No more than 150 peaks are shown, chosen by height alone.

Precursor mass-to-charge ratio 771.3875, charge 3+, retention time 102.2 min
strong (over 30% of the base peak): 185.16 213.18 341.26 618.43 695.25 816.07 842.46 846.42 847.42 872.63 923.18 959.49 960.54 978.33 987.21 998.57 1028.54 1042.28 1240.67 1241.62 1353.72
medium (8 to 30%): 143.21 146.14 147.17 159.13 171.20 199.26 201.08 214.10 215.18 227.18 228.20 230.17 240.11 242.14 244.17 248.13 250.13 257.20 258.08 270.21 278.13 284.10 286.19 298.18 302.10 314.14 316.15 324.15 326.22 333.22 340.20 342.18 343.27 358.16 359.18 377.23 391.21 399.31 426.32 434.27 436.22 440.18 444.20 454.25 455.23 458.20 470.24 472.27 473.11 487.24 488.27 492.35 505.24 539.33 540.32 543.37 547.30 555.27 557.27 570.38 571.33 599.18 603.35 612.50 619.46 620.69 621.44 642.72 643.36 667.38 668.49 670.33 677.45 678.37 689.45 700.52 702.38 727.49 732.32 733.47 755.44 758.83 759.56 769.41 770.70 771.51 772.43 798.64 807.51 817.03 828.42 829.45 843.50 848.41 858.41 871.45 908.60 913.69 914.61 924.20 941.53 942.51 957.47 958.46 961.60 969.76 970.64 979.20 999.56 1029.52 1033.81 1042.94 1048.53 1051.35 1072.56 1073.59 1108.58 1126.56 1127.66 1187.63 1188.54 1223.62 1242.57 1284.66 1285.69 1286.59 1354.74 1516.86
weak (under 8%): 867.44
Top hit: GLDWVKEEAPDILC(+125.05)LQETK
Chance of being right: 99%
Modified residues: N-ethylmaleimide on C14
Calculated monoisotopic mass: 2311.1406 Da
Measured neutral mass: 2311.141 Da
Identified fragments: 147.17 y1+ +K, 248.13 y2+ +T, 377.23 y3+ +E, 505.24 y4+ +Q, 618.43 y5+ +L, 846.42 y6+ +C(+125.05), 959.49 y7+ +L, 1072.56 y8+ +I, 1187.63 y9+ +D, 1284.66 y10+ +P, 807.51 y13++ +EEA, 871.45 y14++ +K, 171.20 b2+ +GL, 286.19 b3+ +D, 472.27 b4+ +W, 571.33 b5+ +V, 828.42 b7+ +KE, 957.47 b8+ +E, 1028.54 b9+ +A, 1240.67 b11+ +PD, 1353.72 b12+ +I, 677.45 b12++, 230.17 y2-H2O+, 359.18 y3-H2O+, 487.24 y4-H2O+, 488.27 y4-NH3+, 941.53 y7-H2O+, 454.25 b4-H2O+, 159.13 Imm-W, 619.46 y5+ iso1, 847.42 y6+ iso1, 960.54 y7+ iso1, 1029.52 b9+ iso1, 1073.59 y8+ iso1, 1188.54 y9+ iso1, 1241.62 b11+ iso1, 1285.69 y10+ iso1, 1354.74 b12+ iso1

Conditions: The study covers Homo sapiens and Mus musculus. Experimental condition: extract: in-gel tryptic digest. The digest was prepared with trypsin. Acquired on Orbitrap Fusion Lumos with HCD. Fragment m/z values are accurate only to about 0.5.